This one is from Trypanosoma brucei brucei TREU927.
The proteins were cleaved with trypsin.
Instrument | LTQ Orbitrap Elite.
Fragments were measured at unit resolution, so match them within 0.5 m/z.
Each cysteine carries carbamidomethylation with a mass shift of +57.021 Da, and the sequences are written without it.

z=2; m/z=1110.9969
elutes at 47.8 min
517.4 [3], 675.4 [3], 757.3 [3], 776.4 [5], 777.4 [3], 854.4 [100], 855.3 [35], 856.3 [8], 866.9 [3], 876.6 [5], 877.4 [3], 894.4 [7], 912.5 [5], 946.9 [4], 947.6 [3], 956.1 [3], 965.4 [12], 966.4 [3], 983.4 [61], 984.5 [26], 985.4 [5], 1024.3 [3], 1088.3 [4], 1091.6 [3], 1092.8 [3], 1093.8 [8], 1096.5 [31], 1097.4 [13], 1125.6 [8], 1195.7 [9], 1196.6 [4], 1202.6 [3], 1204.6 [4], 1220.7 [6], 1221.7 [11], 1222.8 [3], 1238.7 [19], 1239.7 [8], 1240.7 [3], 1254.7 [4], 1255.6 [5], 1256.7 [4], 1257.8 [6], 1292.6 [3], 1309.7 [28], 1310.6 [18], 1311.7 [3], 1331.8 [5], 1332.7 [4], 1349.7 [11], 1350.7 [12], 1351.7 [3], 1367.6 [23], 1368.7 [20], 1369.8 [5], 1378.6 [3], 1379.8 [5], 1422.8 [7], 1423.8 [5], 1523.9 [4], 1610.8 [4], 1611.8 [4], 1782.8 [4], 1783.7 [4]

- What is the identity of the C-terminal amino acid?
  The residue is arginine (R).

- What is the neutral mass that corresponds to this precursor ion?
  2219.979 Da, obtained as 2 × (m/z − 1.00728).

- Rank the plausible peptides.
  YFQGDSTINVIEPCSYDGR
Estimated confidence: very high
Runners-up: nothing close

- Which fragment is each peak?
  757.3 y6, 854.4 y7, 855.3 y7 M+1, 894.4 b8-H2O, 912.5 b8, 956.1 y17++, 965.4 y8-H2O, 983.4 y8, 984.5 y8 M+1, 1096.5 y9, 1097.4 y9 M+1, 1125.6 b10, 1195.7 y10, 1196.6 y10 M+1, 1220.7 b11-H2O, 1221.7 b11-NH3, 1222.8 b11-NH3 M+1, 1238.7 b11, 1239.7 b11 M+1, 1292.6 y11-NH3, 1309.7 y11, 1310.6 y11 M+1, 1349.7 b12-H2O, 1350.7 b12-NH3, 1351.7 b12-NH3 M+1, 1367.6 b12, 1368.7 b12 M+1, 1422.8 y12, 1423.8 y12 M+1, 1523.9 y13, 1610.8 y14, 1611.8 y14 M+1, 1782.8 y16, 1783.7 y16 M+1

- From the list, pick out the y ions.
  y6, y7, y8, y9, y10, y11, y12, y13, y14, y16 and y17.

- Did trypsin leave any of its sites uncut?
  Count: 0.

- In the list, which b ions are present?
  b8, b10, b11 and b12.